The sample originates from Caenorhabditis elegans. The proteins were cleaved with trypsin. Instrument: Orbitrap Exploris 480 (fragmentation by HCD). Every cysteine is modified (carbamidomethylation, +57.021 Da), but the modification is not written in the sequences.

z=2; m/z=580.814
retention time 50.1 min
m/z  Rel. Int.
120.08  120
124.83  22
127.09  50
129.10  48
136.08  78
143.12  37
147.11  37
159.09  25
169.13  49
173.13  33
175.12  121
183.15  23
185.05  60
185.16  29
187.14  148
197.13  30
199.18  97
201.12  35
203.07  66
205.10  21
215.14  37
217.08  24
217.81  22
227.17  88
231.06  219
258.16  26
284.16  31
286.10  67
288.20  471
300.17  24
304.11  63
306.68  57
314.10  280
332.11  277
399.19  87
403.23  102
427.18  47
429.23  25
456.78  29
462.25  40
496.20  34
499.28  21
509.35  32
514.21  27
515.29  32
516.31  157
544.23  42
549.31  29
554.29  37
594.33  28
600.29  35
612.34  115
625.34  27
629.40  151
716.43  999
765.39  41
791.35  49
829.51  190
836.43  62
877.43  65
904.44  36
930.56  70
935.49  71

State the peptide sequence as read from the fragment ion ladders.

Precursor m/z 580.814, charge 2+, neutral mass 1159.613 Da.

The y-ion series, read from the C-terminus, with a start of 19.018 (water plus a proton):
y1 175.12: +156.10 = R
y2 288.20: +113.08 = L/I
y3 403.23: +115.03 = D
y4 516.31: +113.08 = L/I
y5 629.40: +113.09 = L/I
y6 716.43: +87.03 = S
y7 829.51: +113.08 = L/I
y8 930.56: +101.05 = T
Going from the last y ion to the whole peptide (MH+): 230.06 = maybe D + D

b ions read from the N-terminal end; the starting point is a proton (1.007):
b2 231.06: +230.05 = maybe D + D
b3 332.11: +101.05 = T

So far the sequence reads {230.05}TLSLLDLR, with masses in place of the unread parts. Any L could be I.

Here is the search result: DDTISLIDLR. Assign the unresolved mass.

DD accounts for the 230.05 gap (calc. 230.054).
Peptide mass: 1159.608 Da (calculated).

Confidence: 0.99
Assigned peaks: 716.43 -> y6 | 288.20 -> y2 | 314.10 -> b3-H2O | 332.11 -> b3 | 231.06 -> b2 | 829.51 -> y7 | 516.31 -> y4 | 629.40 -> y5 | 187.14 -> internal-TI-CO | 175.12 -> y1 | 403.23 -> y3 | 199.18 -> internal-LI-CO | 227.17 -> internal-LI | 930.56 -> y8 | 203.07 -> a2 | 304.11 -> a3 | 427.18 -> b4-H2O | 215.14 -> internal-TI | 201.12 -> internal-IS | 173.13 -> internal-IS-CO | 197.13 -> internal-TI-H2O | 514.21 -> b5-H2O | 429.23 -> internal-SLID | 217.08 -> internal-DT